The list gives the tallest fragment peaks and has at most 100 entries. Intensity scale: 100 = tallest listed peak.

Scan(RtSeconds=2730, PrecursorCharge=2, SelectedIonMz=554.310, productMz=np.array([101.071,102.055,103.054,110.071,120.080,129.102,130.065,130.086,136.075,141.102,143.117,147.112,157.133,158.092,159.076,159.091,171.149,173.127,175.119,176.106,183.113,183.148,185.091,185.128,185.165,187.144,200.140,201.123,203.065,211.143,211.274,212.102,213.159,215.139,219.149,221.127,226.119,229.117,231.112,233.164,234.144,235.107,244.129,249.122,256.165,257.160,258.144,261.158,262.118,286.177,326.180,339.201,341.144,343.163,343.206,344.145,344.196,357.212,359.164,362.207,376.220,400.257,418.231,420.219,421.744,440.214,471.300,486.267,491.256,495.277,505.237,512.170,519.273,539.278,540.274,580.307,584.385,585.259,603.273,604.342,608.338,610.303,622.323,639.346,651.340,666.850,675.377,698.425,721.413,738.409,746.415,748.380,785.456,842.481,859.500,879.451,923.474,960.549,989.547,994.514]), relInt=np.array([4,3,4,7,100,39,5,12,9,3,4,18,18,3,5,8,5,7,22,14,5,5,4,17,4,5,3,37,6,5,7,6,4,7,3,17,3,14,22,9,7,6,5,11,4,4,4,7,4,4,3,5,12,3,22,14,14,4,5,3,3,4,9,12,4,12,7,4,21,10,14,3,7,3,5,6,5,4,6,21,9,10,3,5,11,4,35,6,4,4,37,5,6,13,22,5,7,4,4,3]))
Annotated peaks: 120.080: Imm-F; 746.415: y8; 675.377: y7; 231.112: b2-H2O; 859.500: y9; 175.119: y1; 491.256: y5; 604.342: y6; 221.127: a2; 344.196: b3-H2O; 420.219: y4; 249.122: b2; 960.549: y10; 256.165: internal-LAA; 286.177: internal-TLA; 486.267: b5-H2O; 357.212: internal-TLAA; 421.744: y9-NH3²⁺; 158.092: y1-NH3; 362.207: b3
Peptide matches:
- FTLAALASTGR [0.99]
Modified residues: none
Calculated mass: 1106.6084 Da
Backbone bonds with an ion: 8 of 10
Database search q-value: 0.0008
Neutral mass: 1106.605 Da
Residues whose order the peaks leave open: S8-G10
Probable co-eluting peptide: AKPNEVVFLDDFGSNLKPAR/4 at m/z 555.05, with 200.140: b2; 343.206: y3; 471.300: y4; 540.274: b5; 584.385: y5; 639.346: b6; 698.425: y6; 738.409: b7; 842.481: y8; 989.547: y9

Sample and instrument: Digestion was done with trypsin. Instrument: Q Exactive HF.